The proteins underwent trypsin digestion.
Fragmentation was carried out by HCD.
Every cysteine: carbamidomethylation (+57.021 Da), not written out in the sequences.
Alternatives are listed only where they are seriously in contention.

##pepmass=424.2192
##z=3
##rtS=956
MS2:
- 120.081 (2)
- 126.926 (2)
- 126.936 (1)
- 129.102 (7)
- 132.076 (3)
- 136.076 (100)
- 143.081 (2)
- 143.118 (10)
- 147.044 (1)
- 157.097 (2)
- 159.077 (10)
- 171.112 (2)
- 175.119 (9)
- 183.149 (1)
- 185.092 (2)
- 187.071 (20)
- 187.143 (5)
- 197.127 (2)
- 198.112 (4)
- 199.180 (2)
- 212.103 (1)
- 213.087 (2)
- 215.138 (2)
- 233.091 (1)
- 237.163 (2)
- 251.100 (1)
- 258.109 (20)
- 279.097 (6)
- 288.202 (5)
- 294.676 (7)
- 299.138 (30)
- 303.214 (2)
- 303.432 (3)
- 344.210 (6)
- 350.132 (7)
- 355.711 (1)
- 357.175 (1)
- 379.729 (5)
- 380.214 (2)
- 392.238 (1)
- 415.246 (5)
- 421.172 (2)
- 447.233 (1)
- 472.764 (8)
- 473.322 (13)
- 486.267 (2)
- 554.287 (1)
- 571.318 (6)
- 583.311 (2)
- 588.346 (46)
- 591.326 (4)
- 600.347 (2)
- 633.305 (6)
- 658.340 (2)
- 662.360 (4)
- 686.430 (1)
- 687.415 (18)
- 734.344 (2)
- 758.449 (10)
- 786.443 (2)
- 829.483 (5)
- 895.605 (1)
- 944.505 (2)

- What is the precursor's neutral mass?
  It comes to 1269.636 Da, via (m/z − 1.00728) × 3.

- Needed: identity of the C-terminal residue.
  Residue: arginine (R).

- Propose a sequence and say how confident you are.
  YYDAAVN[Deamidated]GIKR
Probability: 99%
Runners-up: none found

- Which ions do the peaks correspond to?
  - 136.076: imm Y
- 143.081: AA internal
- 143.118: AV-CO internal
- 159.077: DA-CO internal
- 171.112: AV internal
- 175.119: y1
- 187.071: DA internal
- 237.163: y4²⁺
- 251.100: YD-CO internal
- 258.109: DAA internal
- 279.097: YD internal
- 294.676: y5²⁺
- 299.138: a2
- 303.214: y2
- 344.210: y6²⁺
- 350.132: YDA internal
- 357.175: DAAV internal
- 379.729: y7²⁺
- 415.246: y8²⁺
- 421.172: YDAA internal
- 472.764: y9²⁺
- 473.322: y4
- 554.287: y10²⁺
- 571.318: y5-NH3
- 588.346: y5
- 687.415: y6
- 758.449: y7
- 829.483: y8
- 944.505: y9

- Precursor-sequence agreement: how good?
  Compared with the calculated m/z (424.2191), the error amounts to +0.3 ppm.

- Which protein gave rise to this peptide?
  Putative aminopeptidase W07G4.4 (lap-2, A0A2B4RFL7), residues 106 to 116.

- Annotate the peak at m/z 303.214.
  You are looking at y2 at m/z 303.214, which corresponds to the last 2 residues (KR), charge 1+.

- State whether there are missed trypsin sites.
  Yes, 1; the enzyme did not cut after K10.